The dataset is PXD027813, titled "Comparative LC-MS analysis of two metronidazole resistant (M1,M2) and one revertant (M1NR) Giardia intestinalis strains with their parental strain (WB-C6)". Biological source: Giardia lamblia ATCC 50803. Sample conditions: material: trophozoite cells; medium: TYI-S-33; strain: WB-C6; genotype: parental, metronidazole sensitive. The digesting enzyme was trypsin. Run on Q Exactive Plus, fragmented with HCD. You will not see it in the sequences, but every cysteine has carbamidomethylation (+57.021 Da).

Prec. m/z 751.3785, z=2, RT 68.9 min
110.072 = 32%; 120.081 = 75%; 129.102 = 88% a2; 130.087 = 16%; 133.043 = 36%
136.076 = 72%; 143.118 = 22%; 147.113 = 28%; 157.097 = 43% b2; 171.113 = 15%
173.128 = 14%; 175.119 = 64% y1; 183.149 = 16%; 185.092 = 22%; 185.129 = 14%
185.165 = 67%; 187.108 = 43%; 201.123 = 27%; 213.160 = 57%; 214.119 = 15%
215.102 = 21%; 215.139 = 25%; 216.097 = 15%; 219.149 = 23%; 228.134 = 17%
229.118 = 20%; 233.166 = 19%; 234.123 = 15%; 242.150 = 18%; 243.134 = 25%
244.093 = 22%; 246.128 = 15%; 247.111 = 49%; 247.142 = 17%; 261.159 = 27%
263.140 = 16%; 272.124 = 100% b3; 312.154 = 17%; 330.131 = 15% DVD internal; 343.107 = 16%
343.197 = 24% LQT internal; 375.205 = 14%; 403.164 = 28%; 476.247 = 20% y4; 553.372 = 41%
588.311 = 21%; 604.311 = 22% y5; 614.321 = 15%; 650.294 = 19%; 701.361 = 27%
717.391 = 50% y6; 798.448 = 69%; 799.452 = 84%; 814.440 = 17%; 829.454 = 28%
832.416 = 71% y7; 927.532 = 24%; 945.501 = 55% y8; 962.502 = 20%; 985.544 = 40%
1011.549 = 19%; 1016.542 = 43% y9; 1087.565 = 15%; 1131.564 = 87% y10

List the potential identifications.
1) GVDVDALDLQTAER (prob. 99%)

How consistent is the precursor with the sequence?
Calculated m/z: 751.3783; error: +0.3 ppm.

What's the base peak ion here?
m/z 272.124, ion b3, the first 3 residues (GVD), charge 1+.

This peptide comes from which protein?
Coiled-coil protein (GL50803_0011867, A8BC51, Giardia intestinalis), residues 44 to 57.